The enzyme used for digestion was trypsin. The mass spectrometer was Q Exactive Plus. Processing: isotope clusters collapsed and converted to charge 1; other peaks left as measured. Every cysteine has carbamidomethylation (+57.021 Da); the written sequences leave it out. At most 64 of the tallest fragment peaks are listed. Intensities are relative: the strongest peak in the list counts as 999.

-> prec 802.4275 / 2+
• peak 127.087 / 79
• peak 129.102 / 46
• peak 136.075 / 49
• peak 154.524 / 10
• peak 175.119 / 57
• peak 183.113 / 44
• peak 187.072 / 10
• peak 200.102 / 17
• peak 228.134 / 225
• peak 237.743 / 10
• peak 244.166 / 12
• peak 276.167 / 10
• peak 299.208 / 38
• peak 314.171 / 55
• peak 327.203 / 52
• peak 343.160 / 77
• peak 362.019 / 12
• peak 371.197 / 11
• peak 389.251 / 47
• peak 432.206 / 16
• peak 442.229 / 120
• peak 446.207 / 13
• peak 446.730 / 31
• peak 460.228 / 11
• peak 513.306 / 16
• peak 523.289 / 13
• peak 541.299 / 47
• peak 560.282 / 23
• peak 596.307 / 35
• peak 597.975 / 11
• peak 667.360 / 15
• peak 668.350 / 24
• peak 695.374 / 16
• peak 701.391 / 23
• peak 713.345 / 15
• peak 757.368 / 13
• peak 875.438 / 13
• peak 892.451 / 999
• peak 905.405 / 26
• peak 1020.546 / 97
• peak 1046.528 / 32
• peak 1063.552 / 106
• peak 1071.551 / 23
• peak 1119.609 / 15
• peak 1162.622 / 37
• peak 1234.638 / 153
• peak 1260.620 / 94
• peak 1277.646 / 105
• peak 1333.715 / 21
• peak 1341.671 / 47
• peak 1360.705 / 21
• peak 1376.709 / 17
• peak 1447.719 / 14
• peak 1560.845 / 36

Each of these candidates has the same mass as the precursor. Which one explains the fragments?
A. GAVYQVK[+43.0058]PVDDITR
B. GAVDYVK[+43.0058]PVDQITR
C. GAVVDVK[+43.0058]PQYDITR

C; GAVVDVK[+43.0058]PQYDITR. Count the b and y ions that match: 5 for A, 6 for B and 13 for C.

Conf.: 0.90
Assignments: 136.08 Imm-Y, 175.12 y1, 228.13 b3, 276.17 y2, 299.21 a4, 314.17 int(VVD), 327.20 b4, 389.25 y3, 442.23 b5, 446.73 y7++, 513.31 a6, 523.29 b6-H2O, 541.30 b6, 560.28 int(K[+43.0058]PQY), 695.37 b7-NH3, 892.45 y7, 1046.53 y8-NH3, 1063.55 y8, 1162.62 y9, 1260.62 y10-NH3, 1277.65 y10, 1376.71 y11